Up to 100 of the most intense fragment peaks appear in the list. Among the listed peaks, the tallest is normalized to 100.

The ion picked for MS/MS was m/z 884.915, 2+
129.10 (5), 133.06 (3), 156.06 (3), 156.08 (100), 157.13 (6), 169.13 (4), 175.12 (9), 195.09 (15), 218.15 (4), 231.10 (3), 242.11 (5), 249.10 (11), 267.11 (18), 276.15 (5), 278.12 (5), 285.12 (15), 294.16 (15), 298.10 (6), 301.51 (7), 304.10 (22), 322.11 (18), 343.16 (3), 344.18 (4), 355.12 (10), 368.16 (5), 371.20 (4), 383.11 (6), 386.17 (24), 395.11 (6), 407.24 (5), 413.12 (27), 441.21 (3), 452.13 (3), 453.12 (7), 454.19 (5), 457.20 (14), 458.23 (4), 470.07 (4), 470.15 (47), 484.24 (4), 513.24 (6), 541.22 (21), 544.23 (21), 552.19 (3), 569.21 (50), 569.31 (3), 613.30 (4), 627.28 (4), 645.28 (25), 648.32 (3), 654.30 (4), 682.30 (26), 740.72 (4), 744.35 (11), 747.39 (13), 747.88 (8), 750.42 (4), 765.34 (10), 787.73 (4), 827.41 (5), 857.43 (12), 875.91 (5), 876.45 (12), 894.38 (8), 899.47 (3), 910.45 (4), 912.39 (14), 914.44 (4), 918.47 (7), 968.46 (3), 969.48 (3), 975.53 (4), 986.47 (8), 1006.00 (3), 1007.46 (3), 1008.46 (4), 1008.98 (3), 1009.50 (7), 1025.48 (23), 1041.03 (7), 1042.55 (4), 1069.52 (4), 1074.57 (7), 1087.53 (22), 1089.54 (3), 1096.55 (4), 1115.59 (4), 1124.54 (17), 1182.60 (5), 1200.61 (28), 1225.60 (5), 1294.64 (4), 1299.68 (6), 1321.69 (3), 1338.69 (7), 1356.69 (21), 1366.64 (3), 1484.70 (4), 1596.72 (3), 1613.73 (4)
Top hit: DC[+57.0215]HGVLTELVTSATEH, near certain, 99%
Modified residues: carbamidomethylation on C2
Theoretical neutral mass: 1767.8098 Da
Intensity explained: 73%
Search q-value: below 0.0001
Protein match: Methylmalonyl-CoA epimerase (mce, A0ABY6IBQ7)
Position in protein: 127-142
Precursor neutral mass: 1767.815 Da
Interpreted peaks: 156.08 = y1 | 285.12 = y2 | 386.17 = y3 | 457.20 = y4 | 544.23 = y5 | 645.28 = y6 | 744.35 = y7 | 857.43 = y8 | 986.47 = y9 | 1087.53 = y10 | 1200.61 = y11 | 1299.68 = y12 | 1356.69 = y13 | 747.39 = y14 2+ | 827.41 = y15 2+ | 413.12 = b3 | 470.15 = b4 | 569.21 = b5 | 682.30 = b6 | 912.39 = b8 | 1025.48 = b9 | 513.24 = b9 2+ | 1124.54 = b10 | 1225.60 = b11 | 613.30 = b11 2+ | 1484.70 = b14 | 1613.73 = b15 | 267.11 = y2-H2O | 368.16 = y3-H2O | 627.28 = y6-H2O | 968.46 = y9-H2O | 1069.52 = y10-H2O | 1182.60 = y11-H2O | 1338.69 = y13-H2O | 395.11 = b3-H2O | 452.13 = b4-H2O | 765.34 = b7-H2O | 894.38 = b8-H2O | 1007.46 = b9-H2O | 541.22 = a5 | 654.30 = a6 | 875.91 = parent-H2O 2+ | 195.09 = int(HG) | 231.10 = int(TE) | 294.16 = int(HGV) | 298.10 = int(C[+57.0215]H) | 344.18 = int(LTE) | 355.12 = int(C[+57.0215]HG) | 407.24 = int(HGVL) | 454.19 = int(C[+57.0215]HGV) | 1008.46 = b9-H2O isotope

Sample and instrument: Sampled organism(s): Streptomyces peucetius subsp. caesius. Peptides were produced with trypsin as the protease. Measured on Q Exactive HF (HCD).